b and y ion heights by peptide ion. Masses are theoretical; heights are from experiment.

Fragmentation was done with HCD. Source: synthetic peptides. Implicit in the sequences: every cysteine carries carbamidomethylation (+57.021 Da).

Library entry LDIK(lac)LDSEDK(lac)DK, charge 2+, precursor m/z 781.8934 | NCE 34
147.113,69 y1
229.118,228 b2
262.140,68 y2
342.202,103 b3
429.234,222 b7^2
462.256,184 y3
542.318,145 b4
577.283,170 y4
611.296,83 y9^2
655.403,11 b5
667.838,34 y10^2
706.325,78 y5
770.429,18 b6
793.357,401 y6
908.384,824 y7
1021.468,999 y8
1221.584,426 y9
1334.669,90 y10
1449.696,53 y11

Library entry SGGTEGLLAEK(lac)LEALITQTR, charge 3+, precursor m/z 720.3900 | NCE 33
145.061,35 b2
175.119,110 y1
202.082,44 b3
253.140,7 y4^2
276.167,134 y2
303.130,51 b4
309.682,18 y5^2
366.224,7 y6^2
404.225,216 y3
432.173,47 b5
466.264,21 y8^2
489.194,33 b6
505.273,966 y4
558.283,33 b11^2
602.278,156 b7
614.825,13 b12^2
618.357,999 y5
622.864,11 y10^2
679.346,56 b13^2
715.362,175 b8
731.441,647 y6
786.399,96 b9
802.478,796 y7
915.442,158 b10
931.521,857 y8
1044.605,413 y9
1115.558,171 b11
1228.642,48 b12
1244.721,72 y10
1357.685,20 b13
1373.763,51 y11
1428.722,40 b14
1444.801,30 y12

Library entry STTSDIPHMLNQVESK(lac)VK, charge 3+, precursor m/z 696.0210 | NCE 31
147.113,361 y1
189.087,462 b2
246.181,182 y2
290.135,7 b3
420.198,16 b8^2
446.297,60 y3
485.719,17 b9^2
492.194,56 b5
533.329,112 y4
662.372,497 y5
692.866,246 y11^2
741.393,999 y12^2
761.440,286 y6
797.935,53 y13^2
855.448,214 y14^2
889.499,84 y7
898.964,94 y15^2
949.488,254 y16^2
1003.542,95 y8
1083.514,30 b10
1116.626,69 y9
1247.666,255 y10
1384.725,29 y11
1424.684,9 b13
1481.778,102 y12

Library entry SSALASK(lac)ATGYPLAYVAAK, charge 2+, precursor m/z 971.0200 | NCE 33
147.113,634 y1
218.150,294 y2
246.108,437 b3
289.187,289 y3
359.193,508 b4
551.319,421 y5
832.493,715 y8
1052.578,607 y10
1153.625,471 y11
1224.662,999 y12
1511.810,410 y14
1582.848,394 y15

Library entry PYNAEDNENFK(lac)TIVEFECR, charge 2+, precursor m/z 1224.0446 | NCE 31
175.119,946 y1
261.123,481 b2
375.166,999 b3
446.203,383 b4
690.273,474 b6
748.320,25 b12^2
757.869,35 y11^2
839.372,44 y6
1047.401,39 b9

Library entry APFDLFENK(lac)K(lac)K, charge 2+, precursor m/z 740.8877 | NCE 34
147.113,177 y1
169.097,567 b2
316.166,106 b3
347.229,379 y2
431.193,380 b4
544.277,104 b5
547.345,230 y3
661.388,335 y4
691.345,67 b6
705.369,281 y10^2
790.430,452 y5
820.388,31 b7
937.499,999 y6
1050.583,472 y7
1134.547,56 b9
1165.610,651 y8
1312.678,630 y9
1409.731,33 y10

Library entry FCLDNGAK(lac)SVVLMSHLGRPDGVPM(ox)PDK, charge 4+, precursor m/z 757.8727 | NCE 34
147.113,296 y1
262.140,50 y2
359.193,999 y3
478.910,55 y13^3
506.228,53 y4
551.601,54 y15^3
564.279,47 y10^2
589.296,124 y16^3
592.790,171 y11^2
603.281,777 y5
622.318,109 y17^3
649.332,187 y12^2
655.341,44 y18^3
684.352,77 y19^3
707.282,50 b6
717.862,229 y13^2
751.057,133 y20^3
759.371,274 y7
761.378,429 y14^2
774.736,44 y21^3
793.743,104 y22^3
826.898,598 y15^2
831.758,68 y23^3
870.100,86 y24^3
883.440,729 y16^2
932.974,997 y17^2
961.459,60 b26^3
971.450,199 y9
982.508,362 y18^2
1026.024,909 y19^2
1126.082,289 y20^2
1161.601,65 y21^2
1184.573,182 y11
1190.112,117 y22^2
1297.657,97 y12
1521.748,62 y14
1652.788,52 y15

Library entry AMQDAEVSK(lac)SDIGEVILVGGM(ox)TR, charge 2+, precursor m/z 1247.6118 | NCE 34
175.119,263 y1
331.143,172 b3
446.170,208 b4
517.208,132 b5
537.245,999 y5
636.313,343 y6
646.250,216 b6
745.319,338 b7
749.397,441 y7
862.482,165 y8
961.550,146 y9
1147.614,307 y11
1375.725,156 y13
1462.757,328 y14
1749.905,392 y16